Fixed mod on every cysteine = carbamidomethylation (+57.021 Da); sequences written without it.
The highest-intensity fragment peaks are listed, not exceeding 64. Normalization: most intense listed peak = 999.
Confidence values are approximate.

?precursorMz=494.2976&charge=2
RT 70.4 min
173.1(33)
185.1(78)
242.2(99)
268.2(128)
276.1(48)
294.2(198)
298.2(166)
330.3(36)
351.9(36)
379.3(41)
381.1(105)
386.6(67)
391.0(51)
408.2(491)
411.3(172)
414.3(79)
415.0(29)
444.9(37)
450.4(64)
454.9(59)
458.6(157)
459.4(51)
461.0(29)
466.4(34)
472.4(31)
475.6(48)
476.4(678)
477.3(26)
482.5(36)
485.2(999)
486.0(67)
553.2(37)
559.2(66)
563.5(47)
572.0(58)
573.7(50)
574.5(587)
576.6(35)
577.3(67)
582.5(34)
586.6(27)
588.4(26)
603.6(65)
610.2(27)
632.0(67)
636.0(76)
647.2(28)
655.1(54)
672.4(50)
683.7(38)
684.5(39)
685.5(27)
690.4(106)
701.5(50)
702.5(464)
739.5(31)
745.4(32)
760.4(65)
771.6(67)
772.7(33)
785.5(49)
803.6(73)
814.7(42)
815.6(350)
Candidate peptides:
1. ATLQYIIR(+10) (confidence 0.99)
Modifications: a heavy SILAC label on R8; Calculated mass: 986.5788 Da; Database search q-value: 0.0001; From protein: Peptidase T (pepT, A6QF52); Observed mass: 986.581 Da; Order not shown by the fragments: A1-T2
What each peak is: {"173.1": "b2", "185.1": "y1", "268.2": "b3-H2O", "298.2": "y2", "408.2": "y6^2+", "411.3": "y3", "414.3": "b4", "485.2": "p-H2O^2+", "574.5": "y4", "577.3": "b5", "672.4": "b6-H2O", "690.4": "b6", "702.5": "y5", "785.5": "b7-H2O", "803.6": "b7", "815.6": "y6"}

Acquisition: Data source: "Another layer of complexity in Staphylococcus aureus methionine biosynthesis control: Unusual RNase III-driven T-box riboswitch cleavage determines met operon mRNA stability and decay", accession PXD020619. The origin of the sample is Staphylococcus aureus subsp. aureus str. Newman. Proteolytic enzyme: trypsin. The method of fragmentation was CID. MS2 resolution: low (0.5 m/z tolerance).